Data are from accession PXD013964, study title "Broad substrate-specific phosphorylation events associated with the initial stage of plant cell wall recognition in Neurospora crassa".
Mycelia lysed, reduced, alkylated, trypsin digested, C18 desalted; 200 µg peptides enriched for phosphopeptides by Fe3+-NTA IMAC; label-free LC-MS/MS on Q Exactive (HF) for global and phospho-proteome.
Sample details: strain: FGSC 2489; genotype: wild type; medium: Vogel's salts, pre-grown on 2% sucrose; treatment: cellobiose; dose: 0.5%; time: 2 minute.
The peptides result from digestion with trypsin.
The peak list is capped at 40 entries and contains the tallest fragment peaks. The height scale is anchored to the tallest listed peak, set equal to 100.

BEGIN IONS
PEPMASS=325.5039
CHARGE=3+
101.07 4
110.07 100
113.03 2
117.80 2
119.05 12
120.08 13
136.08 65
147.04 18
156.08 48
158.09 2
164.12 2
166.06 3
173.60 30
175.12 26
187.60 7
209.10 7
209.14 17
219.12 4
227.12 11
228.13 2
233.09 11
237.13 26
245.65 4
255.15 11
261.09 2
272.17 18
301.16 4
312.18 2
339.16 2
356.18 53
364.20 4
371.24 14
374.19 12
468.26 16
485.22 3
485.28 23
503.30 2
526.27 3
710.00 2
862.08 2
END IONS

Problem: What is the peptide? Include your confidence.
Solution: HVHVQFAH
Assignment confidence: highly likely
Other possibilities: none found

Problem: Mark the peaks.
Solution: 110.07 is immonium H; 356.18 is b3-H2O+; 156.08 is y1+; 237.13 is b2+; 209.14 is a2+; 120.08 is immonium F; 374.19 is b3+; 227.12 is y2+; 209.10 is y2-H2O+; 187.60 is b3++; 301.16 is b5++; 219.12 is b2-H2O+; 101.07 is immonium Q; 485.22 is y4-NH3+; 228.13 is internal VQ

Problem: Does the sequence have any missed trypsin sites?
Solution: No.